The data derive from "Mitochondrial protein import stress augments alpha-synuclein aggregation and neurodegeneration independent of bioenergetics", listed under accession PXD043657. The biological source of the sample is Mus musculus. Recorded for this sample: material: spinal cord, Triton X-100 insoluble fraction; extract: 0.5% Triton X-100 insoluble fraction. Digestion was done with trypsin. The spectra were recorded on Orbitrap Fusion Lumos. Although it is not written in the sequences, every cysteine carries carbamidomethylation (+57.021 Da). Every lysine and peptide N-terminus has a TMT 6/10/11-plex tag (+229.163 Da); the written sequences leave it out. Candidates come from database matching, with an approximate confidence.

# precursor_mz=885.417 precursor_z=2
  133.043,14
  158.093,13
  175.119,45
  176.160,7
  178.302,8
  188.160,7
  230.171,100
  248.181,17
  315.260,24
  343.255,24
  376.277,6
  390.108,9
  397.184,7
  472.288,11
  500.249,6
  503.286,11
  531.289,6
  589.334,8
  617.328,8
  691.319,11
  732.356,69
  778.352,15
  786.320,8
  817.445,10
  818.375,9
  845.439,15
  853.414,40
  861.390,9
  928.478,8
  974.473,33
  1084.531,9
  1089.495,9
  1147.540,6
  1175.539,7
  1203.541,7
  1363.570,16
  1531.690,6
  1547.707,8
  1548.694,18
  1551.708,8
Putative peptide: LCNDLM[+15.9949]SCVQER
ID confidence: almost certain
PTMs: oxidation on M6
Theoretical neutral mass: 1768.8109 Da
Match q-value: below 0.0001
Neutral mass: 1768.819 Da
Identified fragments: imm(C(cam)) at 133.043, y1-NH3 at 158.093, y1 at 175.119, whole tag at 230.171, a1 at 315.260, b1 at 343.255, internal CND at 390.108, b2 at 503.286, y4 at 531.289, a3 at 589.334, b3 at 617.328, y5 at 691.319, b4 at 732.356, y6 at 778.352, a5 at 817.445, b5 at 845.439, parent-CH4SO++ at 853.414, y7-CH4SO at 861.390, b6-CH4SO at 928.478, b6-H2O at 974.473, y9-CH4SO at 1089.495, b8-CH4SO at 1175.539, y10-CH4SO at 1203.541, y11-CH4SO at 1363.570